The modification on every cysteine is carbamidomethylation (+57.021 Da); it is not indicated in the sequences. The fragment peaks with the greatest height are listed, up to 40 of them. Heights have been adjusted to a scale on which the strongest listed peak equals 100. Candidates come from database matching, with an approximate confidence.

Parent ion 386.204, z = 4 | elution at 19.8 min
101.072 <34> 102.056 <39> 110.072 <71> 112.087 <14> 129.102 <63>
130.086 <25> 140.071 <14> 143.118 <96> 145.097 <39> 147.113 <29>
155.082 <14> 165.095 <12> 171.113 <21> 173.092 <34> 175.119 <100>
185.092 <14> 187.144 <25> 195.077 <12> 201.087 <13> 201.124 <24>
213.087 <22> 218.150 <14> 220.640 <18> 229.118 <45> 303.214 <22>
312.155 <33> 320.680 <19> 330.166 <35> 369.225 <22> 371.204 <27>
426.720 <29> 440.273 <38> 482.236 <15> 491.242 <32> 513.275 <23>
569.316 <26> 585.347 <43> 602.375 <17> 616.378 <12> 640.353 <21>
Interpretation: VETLTQETAEHKR
Posterior probability: 0.99
Molecular formula: C64H108N20O24; Monoisotopic mass: 1540.7845 Da; Explained intensity: 60%; Backbone bonds with an ion: 8 of 12; Observed mass: 1540.787 Da; Order not fixed by the main ion series: V1-E2, L4-E7
Matched peaks: y1+ (175.119); Imm-H (110.072); b2+ (229.118); int TA-CO (145.097); Imm-E (102.056); y3+ (440.273); b3+ (330.166); Imm-Q (101.072); int TA (173.092); b3-H2O+ (312.155); y8-NH3++ (491.242); y7-H2O++ (426.720); y6++ (371.204); y4+ (569.316); a2+ (201.124); y2+ (303.214); y5+ (640.353); y5++ (320.680); y3++ (220.640); Imm-R-NH3 (112.087); int TA-H2O (155.082); int AE (201.087)

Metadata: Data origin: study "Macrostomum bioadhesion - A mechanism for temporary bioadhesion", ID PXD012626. Sampled organism(s): Macrostomum lignano. Experimental condition: strain: DV1. The protease here was trypsin. Recorded with HCD fragmentation (instrument: Q Exactive).